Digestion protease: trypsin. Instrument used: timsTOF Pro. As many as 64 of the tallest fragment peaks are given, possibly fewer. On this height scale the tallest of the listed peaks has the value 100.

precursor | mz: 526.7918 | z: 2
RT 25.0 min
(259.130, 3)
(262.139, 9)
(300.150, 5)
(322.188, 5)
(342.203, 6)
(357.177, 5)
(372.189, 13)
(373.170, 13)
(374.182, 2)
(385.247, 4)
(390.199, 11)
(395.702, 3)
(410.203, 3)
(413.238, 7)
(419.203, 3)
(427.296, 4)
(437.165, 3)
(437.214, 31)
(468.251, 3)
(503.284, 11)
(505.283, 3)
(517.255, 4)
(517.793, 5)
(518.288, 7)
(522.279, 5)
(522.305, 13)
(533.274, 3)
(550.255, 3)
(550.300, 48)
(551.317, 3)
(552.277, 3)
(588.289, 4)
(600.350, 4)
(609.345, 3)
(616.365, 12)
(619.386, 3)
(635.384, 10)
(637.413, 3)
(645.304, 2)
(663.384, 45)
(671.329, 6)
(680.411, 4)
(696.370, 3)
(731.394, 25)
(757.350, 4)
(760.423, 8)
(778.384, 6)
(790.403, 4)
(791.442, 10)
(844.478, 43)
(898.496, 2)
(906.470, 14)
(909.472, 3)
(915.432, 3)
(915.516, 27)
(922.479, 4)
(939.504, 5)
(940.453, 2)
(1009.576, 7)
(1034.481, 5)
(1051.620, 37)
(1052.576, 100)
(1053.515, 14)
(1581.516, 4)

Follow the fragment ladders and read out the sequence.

The precursor at m/z 526.7918, charge 2+, has a neutral mass of 1051.569 Da.

Beginning at water plus a proton (19.018), read the y ions from the C-terminus:
y2 262.139: +243.121 = a gap, perhaps D + K, or R + S
y3 390.199: +128.060 = Q
y4 503.284: +113.085 = L/I
y5 616.365: +113.081 = L/I
y6 731.394: +115.029 = D
y7 844.478: +113.084 = L/I
y8 915.516: +71.038 = A
From the final y ion to the whole peptide (MH+): 137.06 = H

b ladder, read from the N-terminal end, beginning with a proton (1.007):
b(n) 322.188: +321.181 = a stretch of undetermined residues
b(n) 437.214: +115.026 = D
b(n) 550.300: +113.086 = L/I
b(n) 663.384: +113.084 = L/I
b(n) 791.442: +128.058 = Q
b(n) 906.470: +115.028 = D
Last b ion to whole peptide (MH+, less water): 128.10 = K

The sequence assigned to this spectrum is HAIDLIQDK, and its computed mass is 1051.566 Da. Note that the steps do not separate L from I.

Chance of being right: 99%
Ions assigned:
262.139: y2
390.199: y3
503.284: y4
616.365: y5
731.394: y6
844.478: y7
915.516: y8
322.188: b3
437.214: b4
550.300: b5
663.384: b6
791.442: b7
906.470: b8
372.189: y3-H2O
373.170: y3-NH3
898.496: y8-NH3
419.203: b4-H2O
522.305: a5
1052.576: prec
342.203: internal IDL
357.177: internal IQD
413.238: internal AIDL